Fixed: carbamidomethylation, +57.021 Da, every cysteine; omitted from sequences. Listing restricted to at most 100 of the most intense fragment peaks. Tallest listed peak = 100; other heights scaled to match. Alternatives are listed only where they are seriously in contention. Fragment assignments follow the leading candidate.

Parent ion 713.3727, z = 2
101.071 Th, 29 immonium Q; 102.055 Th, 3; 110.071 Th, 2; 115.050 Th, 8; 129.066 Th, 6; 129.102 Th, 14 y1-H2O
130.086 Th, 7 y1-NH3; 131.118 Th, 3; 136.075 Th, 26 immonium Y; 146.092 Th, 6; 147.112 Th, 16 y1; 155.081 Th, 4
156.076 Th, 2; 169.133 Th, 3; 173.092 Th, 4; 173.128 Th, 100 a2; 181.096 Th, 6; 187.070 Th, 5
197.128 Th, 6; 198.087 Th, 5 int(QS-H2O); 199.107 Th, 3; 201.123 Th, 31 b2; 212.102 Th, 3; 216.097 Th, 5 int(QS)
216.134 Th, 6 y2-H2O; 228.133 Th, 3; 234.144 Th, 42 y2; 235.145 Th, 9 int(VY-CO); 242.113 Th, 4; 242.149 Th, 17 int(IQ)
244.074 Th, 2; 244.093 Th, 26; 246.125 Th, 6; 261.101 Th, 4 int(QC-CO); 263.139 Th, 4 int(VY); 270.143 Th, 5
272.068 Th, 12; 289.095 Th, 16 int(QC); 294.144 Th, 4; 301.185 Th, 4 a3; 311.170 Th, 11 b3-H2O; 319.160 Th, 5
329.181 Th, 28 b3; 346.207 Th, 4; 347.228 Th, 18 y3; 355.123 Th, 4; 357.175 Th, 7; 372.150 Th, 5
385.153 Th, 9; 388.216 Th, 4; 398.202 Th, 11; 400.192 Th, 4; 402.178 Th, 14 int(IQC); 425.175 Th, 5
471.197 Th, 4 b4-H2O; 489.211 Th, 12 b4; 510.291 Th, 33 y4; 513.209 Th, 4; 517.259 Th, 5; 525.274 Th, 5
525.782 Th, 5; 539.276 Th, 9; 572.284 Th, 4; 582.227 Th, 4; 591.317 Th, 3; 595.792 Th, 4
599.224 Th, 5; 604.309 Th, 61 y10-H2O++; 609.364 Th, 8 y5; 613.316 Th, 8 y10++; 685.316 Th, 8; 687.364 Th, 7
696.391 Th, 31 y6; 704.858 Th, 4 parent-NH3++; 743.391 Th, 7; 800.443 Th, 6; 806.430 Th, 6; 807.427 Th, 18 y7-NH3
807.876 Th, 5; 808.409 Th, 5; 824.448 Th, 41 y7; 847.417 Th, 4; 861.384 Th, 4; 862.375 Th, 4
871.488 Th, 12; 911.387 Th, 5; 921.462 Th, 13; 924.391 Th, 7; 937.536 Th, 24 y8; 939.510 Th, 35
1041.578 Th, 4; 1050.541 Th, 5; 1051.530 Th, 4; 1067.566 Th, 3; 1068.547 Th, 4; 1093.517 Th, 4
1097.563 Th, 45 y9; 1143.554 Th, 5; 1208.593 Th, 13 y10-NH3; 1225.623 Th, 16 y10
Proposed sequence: SIQCIQSVYISK
Confidence in the match: 99%
Elemental formula: C62H104N16O20S; Calculated mass: 1424.7334 Da; Precursor mass error: -1.8 ppm; Protein's organism: Homo sapiens; Neutral mass: 1424.731 Da

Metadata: The sample was obtained from Homo sapiens. Proteomes of microdissected cells from formalin-fixed paraffin-embedded human colorectal normal mucosa, adenoma and cancer were compared. The design supports comparison of disease groups across patients, with several runs per patient sample. Sample details: material: colorectal tissue, microdissected cells (FFPE); clinical group: normal mucosa. The fragments were produced by HCD.